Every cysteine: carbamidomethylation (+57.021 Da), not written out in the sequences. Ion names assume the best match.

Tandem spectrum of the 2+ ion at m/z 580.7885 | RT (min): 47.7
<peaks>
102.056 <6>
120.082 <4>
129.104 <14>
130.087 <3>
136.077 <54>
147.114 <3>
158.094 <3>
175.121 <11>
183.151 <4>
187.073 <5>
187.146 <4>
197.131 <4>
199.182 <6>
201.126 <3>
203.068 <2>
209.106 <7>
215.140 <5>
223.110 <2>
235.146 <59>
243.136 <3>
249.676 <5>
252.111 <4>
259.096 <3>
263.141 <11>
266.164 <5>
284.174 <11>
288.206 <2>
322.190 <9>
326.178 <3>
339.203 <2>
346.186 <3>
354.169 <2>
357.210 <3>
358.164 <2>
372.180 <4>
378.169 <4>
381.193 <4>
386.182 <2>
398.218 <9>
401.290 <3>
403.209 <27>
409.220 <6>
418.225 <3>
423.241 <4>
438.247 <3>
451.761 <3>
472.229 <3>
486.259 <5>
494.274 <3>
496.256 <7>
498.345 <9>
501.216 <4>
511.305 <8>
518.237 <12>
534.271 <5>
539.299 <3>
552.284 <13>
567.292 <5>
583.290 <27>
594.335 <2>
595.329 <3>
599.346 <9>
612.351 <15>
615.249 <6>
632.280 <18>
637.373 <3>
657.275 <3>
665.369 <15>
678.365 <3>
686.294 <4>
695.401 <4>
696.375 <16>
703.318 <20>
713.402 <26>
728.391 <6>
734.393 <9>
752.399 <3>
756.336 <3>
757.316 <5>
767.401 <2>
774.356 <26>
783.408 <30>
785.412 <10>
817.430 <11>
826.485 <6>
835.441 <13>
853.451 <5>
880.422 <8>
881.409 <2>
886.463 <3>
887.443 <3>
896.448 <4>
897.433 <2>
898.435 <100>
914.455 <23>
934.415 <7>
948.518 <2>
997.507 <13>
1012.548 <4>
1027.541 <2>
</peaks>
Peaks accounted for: 136.077 immonium Y, 158.094 y1-17, 175.121 y1, 235.146 a2, 263.141 b2, 378.169 b3, 409.220 y3, 496.256 y4, 583.290 y5, 678.365 y6-18, 696.375 y6, 783.408 y7, 880.422 y8-18, 881.409 y8-17, 898.435 y8, 997.507 y9
Call: YVDSLSSYAR [99%]
Elemental formula: C51H77N13O18; Share of listed intensity explained: 39%; Backbone bonds with an ion: 8 of 9; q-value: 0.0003; Observed mass: 1159.562 Da; Order not shown by the fragments: Y8-A9

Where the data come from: enzyme=trypsin. Acquisition: HCD on Orbitrap Fusion Lumos.